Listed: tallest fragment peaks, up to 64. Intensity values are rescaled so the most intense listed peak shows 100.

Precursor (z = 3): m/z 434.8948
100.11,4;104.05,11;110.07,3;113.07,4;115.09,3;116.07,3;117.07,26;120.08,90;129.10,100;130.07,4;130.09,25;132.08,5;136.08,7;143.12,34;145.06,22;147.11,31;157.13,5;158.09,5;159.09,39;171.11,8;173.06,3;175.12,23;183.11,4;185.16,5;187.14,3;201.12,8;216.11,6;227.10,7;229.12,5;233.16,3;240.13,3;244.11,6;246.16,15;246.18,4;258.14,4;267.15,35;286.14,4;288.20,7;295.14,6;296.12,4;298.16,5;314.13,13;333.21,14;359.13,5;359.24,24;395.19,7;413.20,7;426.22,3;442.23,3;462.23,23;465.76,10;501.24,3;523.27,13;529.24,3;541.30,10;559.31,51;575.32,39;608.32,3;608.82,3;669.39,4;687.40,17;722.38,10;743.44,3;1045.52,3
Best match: SGLDGWKPESVK
Posterior probability: 99%
Modified residues: none
Chemical formula: C58H91N15O19
Error: +0.8 ppm
Intensity explained: 48%
Backbone bonds with an ion: 9 of 11
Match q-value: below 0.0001
Identified fragments:
100.11,4 <n/a>;104.05,11 <n/a>;110.07,3 <n/a>;113.07,4 <n/a>;115.09,3 <n/a>;116.07,3 <n/a>;117.07,26 <a2>;120.08,90 <n/a>;129.10,100 <y1-H2O>;130.07,4 <n/a>;130.09,25 <y1-NH3>;132.08,5 <n/a>;136.08,7 <n/a>;143.12,34 <n/a>;145.06,22 <b2>;147.11,31 <y1>;157.13,5 <n/a>;158.09,5 <n/a>;159.09,39 <Imm-W>;171.11,8 <n/a>;173.06,3 <n/a>;175.12,23 <n/a>;183.11,4 <n/a>;185.16,5 <n/a>;187.14,3 <n/a>;201.12,8 <n/a>;216.11,6 <n/a>;227.10,7 <n/a>;229.12,5 <n/a>;233.16,3 <n/a>;240.13,3 <b3-H2O>;244.11,6 <n/a>;246.16,15 <n/a>;246.18,4 <y2>;258.14,4 <b3>;267.15,35 <n/a>;286.14,4 <internal GLD>;288.20,7 <n/a>;295.14,6 <n/a>;296.12,4 <internal PES-H2O>;298.16,5 <n/a>;314.13,13 <internal PES>;333.21,14 <y3>;359.13,5 <internal DGW>;359.24,24 <n/a>;395.19,7 <n/a>;413.20,7 <internal PESV>;426.22,3 <n/a>;442.23,3 <internal KPES>;462.23,23 <n/a>;465.76,10 <y8++>;501.24,3 <n/a>;523.27,13 <y9++>;529.24,3 <n/a>;541.30,10 <y5-H2O>;559.31,51 <y5>;575.32,39 <n/a>;608.32,3 <y11++>;608.82,3 <y11++ 13C>;669.39,4 <y6-H2O>;687.40,17 <y6>;722.38,10 <n/a>;743.44,3 <n/a>;1045.52,3 <n/a>

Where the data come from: Source organism: Glycine max. Soybean seeds were inoculated with the rhizobacteria Rhizobium sp. SL42, Hydrogenophaga sp. SL48, or both, with or without Bradyrhizobium japonicum, and grown under optimal or 150 mM NaCl conditions. Leaf proteomes were compared between inoculated and control plants to study growth promotion and salt stress responses. Sample details: material: leaf; setting: growth chamber, vermiculite; time: 28 days after planting. Enzyme: trypsin. Measured on Q Exactive HF.